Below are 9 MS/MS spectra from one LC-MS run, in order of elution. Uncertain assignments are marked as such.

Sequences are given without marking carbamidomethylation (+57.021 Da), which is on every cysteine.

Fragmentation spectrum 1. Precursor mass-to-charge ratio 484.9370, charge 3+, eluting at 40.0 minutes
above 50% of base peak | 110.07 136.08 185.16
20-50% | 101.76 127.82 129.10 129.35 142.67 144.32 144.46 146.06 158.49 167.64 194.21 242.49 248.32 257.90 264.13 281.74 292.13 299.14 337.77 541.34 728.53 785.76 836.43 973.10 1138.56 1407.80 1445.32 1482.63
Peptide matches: unassigned

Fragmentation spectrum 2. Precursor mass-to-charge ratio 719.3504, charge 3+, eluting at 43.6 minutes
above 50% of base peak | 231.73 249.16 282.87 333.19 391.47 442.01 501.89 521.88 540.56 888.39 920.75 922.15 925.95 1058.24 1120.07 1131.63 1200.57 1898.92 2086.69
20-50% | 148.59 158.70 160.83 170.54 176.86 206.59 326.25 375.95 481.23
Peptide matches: not identified

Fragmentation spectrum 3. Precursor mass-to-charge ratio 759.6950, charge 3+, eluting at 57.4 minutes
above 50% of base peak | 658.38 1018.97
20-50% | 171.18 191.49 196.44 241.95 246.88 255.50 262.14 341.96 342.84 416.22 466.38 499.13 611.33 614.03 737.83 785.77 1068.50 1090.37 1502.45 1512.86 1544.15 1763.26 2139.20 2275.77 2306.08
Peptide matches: not identified

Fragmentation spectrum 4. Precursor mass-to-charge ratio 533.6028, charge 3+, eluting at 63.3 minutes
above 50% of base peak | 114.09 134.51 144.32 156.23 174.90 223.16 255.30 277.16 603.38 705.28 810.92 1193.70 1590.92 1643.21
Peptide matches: {"AEEELYSSSSQLKK": "45%"}
Assigned peaks: 603.38 [y5]

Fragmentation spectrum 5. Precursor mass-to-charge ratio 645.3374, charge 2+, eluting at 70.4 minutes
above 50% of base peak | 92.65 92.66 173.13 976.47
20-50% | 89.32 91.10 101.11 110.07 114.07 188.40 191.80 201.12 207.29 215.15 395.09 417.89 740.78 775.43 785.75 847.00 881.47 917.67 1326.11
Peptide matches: not identified

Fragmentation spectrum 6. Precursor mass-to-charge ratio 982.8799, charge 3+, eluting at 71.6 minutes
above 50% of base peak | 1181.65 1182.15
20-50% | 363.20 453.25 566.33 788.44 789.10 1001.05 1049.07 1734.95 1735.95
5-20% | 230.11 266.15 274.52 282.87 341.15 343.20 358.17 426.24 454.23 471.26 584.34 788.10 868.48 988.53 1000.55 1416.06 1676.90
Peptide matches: no confident match

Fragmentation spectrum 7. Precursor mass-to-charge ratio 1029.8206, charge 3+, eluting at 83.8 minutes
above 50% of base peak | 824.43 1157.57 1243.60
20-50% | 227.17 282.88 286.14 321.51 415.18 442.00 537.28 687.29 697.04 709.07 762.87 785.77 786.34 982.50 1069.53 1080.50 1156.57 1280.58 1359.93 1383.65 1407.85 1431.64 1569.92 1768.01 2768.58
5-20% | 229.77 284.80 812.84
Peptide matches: unknown

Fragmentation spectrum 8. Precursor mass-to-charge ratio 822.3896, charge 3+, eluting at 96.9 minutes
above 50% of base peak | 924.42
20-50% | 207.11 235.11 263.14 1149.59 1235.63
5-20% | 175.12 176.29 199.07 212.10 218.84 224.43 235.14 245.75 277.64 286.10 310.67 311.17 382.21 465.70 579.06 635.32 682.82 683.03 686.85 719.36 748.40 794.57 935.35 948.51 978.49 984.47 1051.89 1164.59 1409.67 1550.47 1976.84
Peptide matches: not identified

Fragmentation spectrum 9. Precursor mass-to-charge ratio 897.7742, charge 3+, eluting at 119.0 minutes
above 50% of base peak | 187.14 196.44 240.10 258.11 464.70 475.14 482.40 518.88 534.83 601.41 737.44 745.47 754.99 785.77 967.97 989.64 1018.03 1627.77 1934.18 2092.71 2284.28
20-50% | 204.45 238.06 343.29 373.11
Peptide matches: {"EQLDGTIGIHPTCAEIFTTMEVTK": "60%"}
Assigned peaks: 240.10 [b2-H2O]; 1627.77 [y14]; 258.11 [b2]; 967.97 [y17++]

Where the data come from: Taxon: Sparus aurata. Proteins were digested with trypsin. Mass spectrometer used: Q Exactive.